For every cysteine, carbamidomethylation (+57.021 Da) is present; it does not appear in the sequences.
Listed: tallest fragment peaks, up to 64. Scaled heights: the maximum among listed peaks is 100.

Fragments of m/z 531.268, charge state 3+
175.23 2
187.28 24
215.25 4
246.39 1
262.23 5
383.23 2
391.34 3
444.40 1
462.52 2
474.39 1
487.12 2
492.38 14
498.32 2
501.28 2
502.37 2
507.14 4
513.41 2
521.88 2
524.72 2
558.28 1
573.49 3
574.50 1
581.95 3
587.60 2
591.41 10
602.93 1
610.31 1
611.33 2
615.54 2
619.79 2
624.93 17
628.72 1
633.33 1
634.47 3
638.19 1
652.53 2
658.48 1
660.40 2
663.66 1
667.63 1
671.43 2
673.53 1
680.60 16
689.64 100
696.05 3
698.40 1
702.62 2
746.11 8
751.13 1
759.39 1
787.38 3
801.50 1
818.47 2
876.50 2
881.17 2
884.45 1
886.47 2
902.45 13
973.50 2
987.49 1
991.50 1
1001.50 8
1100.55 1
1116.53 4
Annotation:
262.23 → y2 +SR
391.34 → y3 +E
492.38 → y4 +T
591.41 → y5 +V
624.93 → y11(2+)
689.64 → y12(2+) +E
746.11 → y13(2+) +I
215.25 → b2 +TI
902.45 → b8
1001.50 → b9 +V
501.28 → b9(2+)
680.60 → y12-H2O(2+)
187.28 → a2
Likeliest peptide: TIETRDGEVVTESR
P(correct): 0.99
Modifications: none
Formula: C64H110N20O27
Share of listed intensity explained: 71%
Bonds covered: 8 of 13
Protein's organism: Pogona vitticeps

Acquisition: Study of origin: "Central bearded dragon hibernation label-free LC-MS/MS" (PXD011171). The analysed material came from Pogona vitticeps. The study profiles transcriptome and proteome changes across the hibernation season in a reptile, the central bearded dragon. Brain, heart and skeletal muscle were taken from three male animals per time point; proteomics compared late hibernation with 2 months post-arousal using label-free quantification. The protein sample was treated with trypsin for digestion. The instrument in this experiment was Orbitrap Fusion Lumos. Fragment m/z values are accurate only to about 0.5.